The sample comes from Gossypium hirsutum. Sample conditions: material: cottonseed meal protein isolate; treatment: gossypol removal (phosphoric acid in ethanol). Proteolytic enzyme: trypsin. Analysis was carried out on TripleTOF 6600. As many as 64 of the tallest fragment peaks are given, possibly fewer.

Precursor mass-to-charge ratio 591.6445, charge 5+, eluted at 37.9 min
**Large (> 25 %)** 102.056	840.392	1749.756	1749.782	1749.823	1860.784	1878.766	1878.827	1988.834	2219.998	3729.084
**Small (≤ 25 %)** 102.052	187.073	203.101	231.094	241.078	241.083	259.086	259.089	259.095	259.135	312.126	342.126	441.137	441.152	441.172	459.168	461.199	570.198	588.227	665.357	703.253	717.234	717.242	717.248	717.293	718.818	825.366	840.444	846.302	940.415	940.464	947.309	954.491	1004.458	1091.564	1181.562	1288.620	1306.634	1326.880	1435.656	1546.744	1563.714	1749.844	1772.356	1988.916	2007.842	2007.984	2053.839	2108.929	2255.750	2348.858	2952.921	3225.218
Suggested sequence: EEAEEEETEEGEQEQSHNPFHFHR
Est. probability: 90%
Elemental formula: C123H172N36O50
Explained intensity: 34%
Bond coverage: 10 of 23
Measured neutral mass: 2953.186 Da
Residues the ladder does not order: A3-E4, G11-E12, Q15-R24
What each peak is: {"y15-H2O": 1860.784, "y14": 1749.782, "y15": 1878.827, "a1": 102.056, "y17": 2108.929, "b2": 259.095, "b2-H2O": 241.083, "a2": 231.094, "y10-H2O": 1288.620, "y12": 1563.714, "y11": 1435.656, "b6": 717.248, "y10": 1306.634, "b4": 459.168, "b5-H2O": 570.198, "b7": 846.302, "y16(2+)": 1004.458, "y16": 2007.842}